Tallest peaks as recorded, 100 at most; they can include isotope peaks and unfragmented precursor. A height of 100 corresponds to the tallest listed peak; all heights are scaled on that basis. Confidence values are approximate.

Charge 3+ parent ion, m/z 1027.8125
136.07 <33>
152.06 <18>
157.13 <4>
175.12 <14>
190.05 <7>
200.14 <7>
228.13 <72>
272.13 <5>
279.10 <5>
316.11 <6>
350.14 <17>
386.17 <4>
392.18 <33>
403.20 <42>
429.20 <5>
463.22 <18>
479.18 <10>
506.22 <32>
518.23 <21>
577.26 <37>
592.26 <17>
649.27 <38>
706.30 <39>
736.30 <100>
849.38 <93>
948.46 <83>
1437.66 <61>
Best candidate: [+43.0058]-ALYDAELSQMQTHISDTSVVLSMDNNR
Match probability: 40%
Interpreted peaks: imm Y 136.07; y1 175.12; a2 200.14; b2 228.13; y2-NH3 272.13; internal YD 279.10; internal DAE 316.11; internal YDA 350.14; y3-NH3 386.17; internal LYD 392.18; y3 403.20; internal DAEL 429.20; internal LYDA 463.22; internal YDAE 479.18; b4 506.22; y4 518.23; b5 577.26; y5 649.27; b6 706.30; y6 736.30; y7 849.38; y8 948.46; y13 1437.66

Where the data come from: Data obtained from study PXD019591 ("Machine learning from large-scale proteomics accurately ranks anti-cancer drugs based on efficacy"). This sample is of Homo sapiens origin. Recorded for this sample: material: cancer cell line. Protein digestion was performed with trypsin. Note that the instrument was Q Exactive Plus.